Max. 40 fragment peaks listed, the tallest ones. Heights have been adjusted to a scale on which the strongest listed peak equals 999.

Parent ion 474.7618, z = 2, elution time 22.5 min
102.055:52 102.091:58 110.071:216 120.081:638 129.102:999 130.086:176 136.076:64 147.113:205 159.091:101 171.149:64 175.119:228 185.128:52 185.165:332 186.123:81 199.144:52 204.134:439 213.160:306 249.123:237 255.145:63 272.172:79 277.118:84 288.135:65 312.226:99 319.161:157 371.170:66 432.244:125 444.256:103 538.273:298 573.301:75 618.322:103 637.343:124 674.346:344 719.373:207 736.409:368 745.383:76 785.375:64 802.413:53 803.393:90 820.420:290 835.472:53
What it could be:
* KTTWLDGK 0.99
Mass error: +1.5 ppm
Explained intensity: 43%
Cleavages seen: 7 of 7
Observed mass: 947.509 Da
Annotation: 147.11: y1, 204.13: y2, 319.16: y3, 432.24: y4, 618.32: y5, 719.37: y6, 820.42: y7, 745.38: b6, 802.41: b7, 129.10: y1-H2O, 130.09: y1-NH3, 186.12: y2-H2O, 803.39: y7-NH3, 785.38: b7-NH3, 159.09: W immonium

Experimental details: Conditions of this sample: organism: Halichondria panicea; material: dissociated sponge cells. Cleaved with trypsin. Tandem mass spectra were obtained on Q Exactive Plus by means of HCD fragmentation.